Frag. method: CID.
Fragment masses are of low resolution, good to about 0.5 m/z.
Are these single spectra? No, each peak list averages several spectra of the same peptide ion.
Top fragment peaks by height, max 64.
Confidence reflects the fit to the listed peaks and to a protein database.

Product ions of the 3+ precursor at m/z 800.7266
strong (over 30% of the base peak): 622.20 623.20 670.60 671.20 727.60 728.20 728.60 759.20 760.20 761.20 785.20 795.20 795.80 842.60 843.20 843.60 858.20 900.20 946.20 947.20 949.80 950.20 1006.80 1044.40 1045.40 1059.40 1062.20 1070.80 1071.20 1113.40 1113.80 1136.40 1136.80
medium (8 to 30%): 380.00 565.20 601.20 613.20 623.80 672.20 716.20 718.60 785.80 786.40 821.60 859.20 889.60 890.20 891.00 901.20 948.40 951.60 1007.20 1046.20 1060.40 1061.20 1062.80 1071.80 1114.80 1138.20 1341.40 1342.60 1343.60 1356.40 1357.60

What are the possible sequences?
KMEIVDDDIPSLWVHGFQDR
Match confidence: 0.99

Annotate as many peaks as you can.
728.20: y12^2 | 759.20: y6 | 1136.80: y19^2 | 622.20: y5 | 671.20: y11^2 | 946.20: b8 | 842.60: y14^2 | 950.20: y16^2 | 1059.40: b9 | 785.20: y13^2 | 900.20: y15^2 | 1044.40: y8 | 1113.80: b19^2 | 858.20: y7 | 947.20: b8 M+1 | 1071.20: y18^2 | 1006.80: y17^2 | 760.20: y6 M+1 | 1045.40: y8 M+1 | 380.00: y6^2 | 601.20: b5 | 716.20: b6 | 890.20: b15^2 | 565.20: y4 | 1060.40: b9 M+1 | 821.60: b14^2

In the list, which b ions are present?
b5, b6, b8, b9, b14, b15 and b19.

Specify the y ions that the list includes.
y4, y5, y6, y7, y8, y11, y12, y13, y14, y15, y16, y17, y18 and y19.

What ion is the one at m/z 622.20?
m/z 622.20 represents y5, namely the last 5 residues (GFQDR), charge 1+.